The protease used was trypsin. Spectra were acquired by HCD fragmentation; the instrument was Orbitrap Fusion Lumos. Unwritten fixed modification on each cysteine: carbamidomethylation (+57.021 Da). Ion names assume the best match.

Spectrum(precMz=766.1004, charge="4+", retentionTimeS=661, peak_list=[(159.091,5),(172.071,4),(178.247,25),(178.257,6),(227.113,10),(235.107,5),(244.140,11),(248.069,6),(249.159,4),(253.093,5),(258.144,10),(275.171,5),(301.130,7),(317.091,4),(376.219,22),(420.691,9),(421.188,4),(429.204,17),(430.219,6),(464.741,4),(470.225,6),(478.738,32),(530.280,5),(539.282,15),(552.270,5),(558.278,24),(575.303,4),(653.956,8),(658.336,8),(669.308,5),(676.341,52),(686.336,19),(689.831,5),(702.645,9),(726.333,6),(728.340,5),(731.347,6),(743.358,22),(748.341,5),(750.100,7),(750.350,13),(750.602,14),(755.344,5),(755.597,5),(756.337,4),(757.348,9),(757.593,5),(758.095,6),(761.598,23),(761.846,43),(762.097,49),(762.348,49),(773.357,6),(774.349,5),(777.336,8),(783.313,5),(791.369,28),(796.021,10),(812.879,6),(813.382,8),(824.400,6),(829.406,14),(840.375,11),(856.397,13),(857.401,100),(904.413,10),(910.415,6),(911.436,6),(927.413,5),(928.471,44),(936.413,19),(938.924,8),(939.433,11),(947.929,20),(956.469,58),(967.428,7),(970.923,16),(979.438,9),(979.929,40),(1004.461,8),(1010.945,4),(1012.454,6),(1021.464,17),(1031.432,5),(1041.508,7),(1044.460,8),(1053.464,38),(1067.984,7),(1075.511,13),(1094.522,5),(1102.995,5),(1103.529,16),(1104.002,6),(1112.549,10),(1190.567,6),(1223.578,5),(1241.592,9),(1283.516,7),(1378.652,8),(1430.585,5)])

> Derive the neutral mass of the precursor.
In daltons, 3060.372, from (m/z − 1.00728) × 4.

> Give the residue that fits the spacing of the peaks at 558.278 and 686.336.
Measured gap 128.058 versus residue mass 128.059: a match to glutamine (Q).

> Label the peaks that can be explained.
275.171 y2+ +QK, 376.219 y3+ +T, 539.282 y4+ +Y, 676.341 y5+ +H, 791.369 y6+ +N[+0.9840], 1041.508 y8+ +LH, 1112.549 y9+ +A, 1241.592 y10+ +E, 1378.652 y11+ +H, 689.831 y11++, 812.879 y13++ +VM[+15.9949], 856.397 y14++ +S, 936.413 y15++ +C, 979.929 y16++ +S, 1053.464 y17++ +F, 702.645 y17+++, 1102.995 y18++ +V, 244.140 b2+ +SR, 430.219 b3+ +W, 558.278 b4+ +Q, 686.336 b5+ +Q, 743.358 b6+ +G, 857.401 b7+ +N, 429.204 b7++, 956.469 b8+ +V, 478.738 b8++, 1103.529 b9+ +F, 552.270 b9++, 1190.567 b10+ +S, 1010.945 b17++, 796.021 b20+++ +LHN[+0.9840], 258.144 y2-NH3+, 658.336 y5-H2O+, 773.357 y6-H2O+, 774.349 y6-NH3+, 910.415 y7-H2O+, 1223.578 y10-H2O+, 824.400 y14-CH4SO++, 904.413 y15-CH4SO++, 927.413 y15-H2O++, 947.929 y16-CH4SO++, 970.923 y16-H2O++, 1021.464 y17-CH4SO++, 1044.460 y17-H2O++, 227.113 b2-NH3+, 669.308 b5-NH3+, 726.333 b6-NH3+, 840.375 b7-NH3+, 420.691 b7-NH3++, 470.225 b8-NH3++, 530.280 a4+, 829.406 a7+, 928.471 a8+, 750.100 precursor-CH4SO++++, 761.598 precursor-H2O++++, 761.846 precursor-NH3++++, 172.071 int GN, 235.107 int FS, 248.069 int SC, 253.093 int HN[+0.9840], 301.130 int HY, 159.091 W immonium, 750.350 precursor-CH4SO++++ isotope, 750.602 precursor-CH4SO++++ 2nd isotope, 762.097 precursor-NH3++++ isotope, 762.348 precursor-NH3++++ 2nd isotope, 813.382 y13++ isotope

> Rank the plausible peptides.
SRWQQGNVFSCSVM[+15.9949]HEALHN[+0.9840]HYTQK, 0.98

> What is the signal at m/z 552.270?
m/z 552.270 = b9++; the first 9 residues (SRWQQGNVF), charge 2+.

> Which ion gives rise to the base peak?
The peak at m/z 857.401 comes from b7+, that is, the first 7 residues (SRWQQGN), charge 1+.

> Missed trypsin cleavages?
Number missed: 1, directly after R2.

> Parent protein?
Immunoglobulin gamma-1 heavy chain (P0DOX5), residues 417 to 441; number of other genes with the same peptide: 2.